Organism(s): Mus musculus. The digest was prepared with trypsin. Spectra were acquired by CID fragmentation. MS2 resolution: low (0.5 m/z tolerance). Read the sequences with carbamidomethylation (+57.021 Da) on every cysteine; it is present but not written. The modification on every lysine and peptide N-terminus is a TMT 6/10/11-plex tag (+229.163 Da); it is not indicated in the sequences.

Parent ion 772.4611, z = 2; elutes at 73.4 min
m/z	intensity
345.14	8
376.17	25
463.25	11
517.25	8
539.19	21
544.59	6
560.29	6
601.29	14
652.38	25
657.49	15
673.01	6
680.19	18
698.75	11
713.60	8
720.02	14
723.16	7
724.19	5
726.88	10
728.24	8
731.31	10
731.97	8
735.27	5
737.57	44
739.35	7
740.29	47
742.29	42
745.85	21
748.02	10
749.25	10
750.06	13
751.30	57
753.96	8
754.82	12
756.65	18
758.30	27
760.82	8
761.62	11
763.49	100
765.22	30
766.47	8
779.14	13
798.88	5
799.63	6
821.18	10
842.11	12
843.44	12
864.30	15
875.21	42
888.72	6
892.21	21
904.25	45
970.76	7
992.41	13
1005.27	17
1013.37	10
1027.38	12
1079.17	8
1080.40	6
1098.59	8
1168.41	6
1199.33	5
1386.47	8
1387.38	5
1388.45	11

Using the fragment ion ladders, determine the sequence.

Converting the precursor at m/z 772.4611 (2+) to neutral mass gives 1542.908 Da.

Series: y; read from: C-terminus; start: water plus a proton (19.018):
y1 376.17: +357.15 = K(+229.16)
y2 539.19: +163.02 = Y
y3 652.38: +113.19 = L/I
y4 765.22: +112.84 = L/I
y5 864.30: +99.08 = V
y6 1027.38: +163.08 = Y
y7 1098.59: +71.21 = A
y8 1199.33: +100.74 = T
Subtract the last y ion from the whole peptide (MH+): 344.58 = D with the terminal +229.16

In the b series, reading runs from the N-terminus and begins at a proton (1.007):
b1 345.14: +344.13 = D with the terminal +229.16
b3 517.25: +172.11 = a mass that would fit A + T, or D + G
b4 680.19: +162.94 = Y
b5 779.14: +98.95 = V
b6 892.21: +113.07 = L/I
b7 1005.27: +113.06 = L/I
b8 1168.41: +163.14 = Y
From: last b ion; to: whole peptide (MH+ - H2O); difference: 357.49 = K(+229.16)

So the match is DTAYVLLYK, and its mass works out to 1542.906 Da. These steps cannot tell L from I.

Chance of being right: 99%
Peak identities: b1 = 345.14 | y1 = 376.17 | b3 = 517.25 | y2 = 539.19 | y3 = 652.38 | b4 = 680.19 | precursor-H2O(2+) = 763.49 | y4 = 765.22 | b5 = 779.14 | y5 = 864.30 | b6 = 892.21 | b7 = 1005.27 | y6 = 1027.38 | y7 = 1098.59 | b8 = 1168.41 | y8 = 1199.33